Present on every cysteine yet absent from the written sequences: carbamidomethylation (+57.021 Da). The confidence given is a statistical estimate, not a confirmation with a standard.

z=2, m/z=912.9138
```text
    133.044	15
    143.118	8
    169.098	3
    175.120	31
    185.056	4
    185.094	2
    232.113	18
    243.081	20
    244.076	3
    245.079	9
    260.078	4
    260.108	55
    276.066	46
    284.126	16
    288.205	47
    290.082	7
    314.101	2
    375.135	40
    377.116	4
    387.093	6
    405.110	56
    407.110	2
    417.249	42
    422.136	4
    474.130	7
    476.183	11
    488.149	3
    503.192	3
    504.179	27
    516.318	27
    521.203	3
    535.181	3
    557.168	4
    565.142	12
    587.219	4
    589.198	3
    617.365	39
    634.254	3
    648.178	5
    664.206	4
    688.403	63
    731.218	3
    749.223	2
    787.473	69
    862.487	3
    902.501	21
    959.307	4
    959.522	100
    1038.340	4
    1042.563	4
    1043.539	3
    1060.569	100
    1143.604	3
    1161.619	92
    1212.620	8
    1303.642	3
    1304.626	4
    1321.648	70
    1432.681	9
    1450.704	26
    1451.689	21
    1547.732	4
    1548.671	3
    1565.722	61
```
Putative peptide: VCDECTTGDVATVELR
Posterior probability: 99%
PTMs: only the fixed ones | Intensity explained: 87% | Bond coverage: 14 of 15 | Precursor neutral mass: 1823.813 Da
Peak assignments:
y1: 175.120
y2: 288.205
y3: 417.249
y4: 516.318
y5: 617.365
y6: 688.403
y7: 787.473
y8: 902.501
y9: 959.522
y10: 1060.569
y11: 1161.619
y12: 1321.648
y13: 1450.704
y14: 1565.722
b2: 260.108
b3: 375.135
b4: 504.179
b5: 664.206
y10-H2O: 1042.563
y10-NH3: 1043.539
y11-H2O: 1143.604
y12-H2O: 1303.642
y12-NH3: 1304.626
y13-H2O: 1432.681
a2: 232.113
a4: 476.183
internal DE: 245.079
internal CD: 276.066
internal EC: 290.082
internal CDE: 405.110
internal CDEC: 565.142
imm(C(cam)): 133.044

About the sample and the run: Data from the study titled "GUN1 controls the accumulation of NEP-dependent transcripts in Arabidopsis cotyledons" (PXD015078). Sample source (organism): Arabidopsis thaliana. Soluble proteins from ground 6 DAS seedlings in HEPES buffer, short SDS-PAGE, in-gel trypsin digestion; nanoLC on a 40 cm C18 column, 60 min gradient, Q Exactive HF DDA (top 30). Conditions of this sample: strain: Col-0; genotype: wild type; material: seedlings (cotyledons); treatment: lincomycin; time: 6 days after sowing; extract: soluble protein fraction. Digested with trypsin.